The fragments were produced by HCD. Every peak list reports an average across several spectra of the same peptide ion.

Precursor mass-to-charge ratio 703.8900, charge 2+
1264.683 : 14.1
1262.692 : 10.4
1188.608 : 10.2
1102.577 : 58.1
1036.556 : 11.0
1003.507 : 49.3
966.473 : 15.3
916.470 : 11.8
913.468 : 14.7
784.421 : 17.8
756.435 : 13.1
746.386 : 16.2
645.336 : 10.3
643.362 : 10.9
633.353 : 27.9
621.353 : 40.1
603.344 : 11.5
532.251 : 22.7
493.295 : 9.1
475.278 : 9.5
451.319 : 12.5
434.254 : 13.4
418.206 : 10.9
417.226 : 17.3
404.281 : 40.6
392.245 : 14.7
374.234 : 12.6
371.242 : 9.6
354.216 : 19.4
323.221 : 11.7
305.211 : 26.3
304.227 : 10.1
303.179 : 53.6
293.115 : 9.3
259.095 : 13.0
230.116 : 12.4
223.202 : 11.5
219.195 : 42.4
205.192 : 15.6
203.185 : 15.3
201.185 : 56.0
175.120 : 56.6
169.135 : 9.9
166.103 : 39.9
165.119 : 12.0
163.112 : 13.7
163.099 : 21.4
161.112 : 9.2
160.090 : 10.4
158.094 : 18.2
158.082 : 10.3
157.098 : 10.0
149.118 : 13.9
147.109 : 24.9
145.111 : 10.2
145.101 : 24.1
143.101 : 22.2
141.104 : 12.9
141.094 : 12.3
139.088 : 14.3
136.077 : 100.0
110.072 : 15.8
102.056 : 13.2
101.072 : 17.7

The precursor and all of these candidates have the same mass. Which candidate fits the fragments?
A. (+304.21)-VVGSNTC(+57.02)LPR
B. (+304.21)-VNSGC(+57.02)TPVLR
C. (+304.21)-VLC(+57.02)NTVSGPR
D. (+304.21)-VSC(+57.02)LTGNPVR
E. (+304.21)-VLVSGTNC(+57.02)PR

The answer is D, (+304.21)-VSC(+57.02)LTGNPVR.

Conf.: secure, 99%
Peak labels: {"158.094": "y1-NH3", "175.120": "y1", "305.211": "tag ion", "354.216": "y3-NH3", "371.242": "y3", "404.281": "b1", "633.353": "b3-H2O", "643.362": "y6", "756.435": "y7", "916.470": "y8", "1003.507": "y9", "1036.556": "b7"}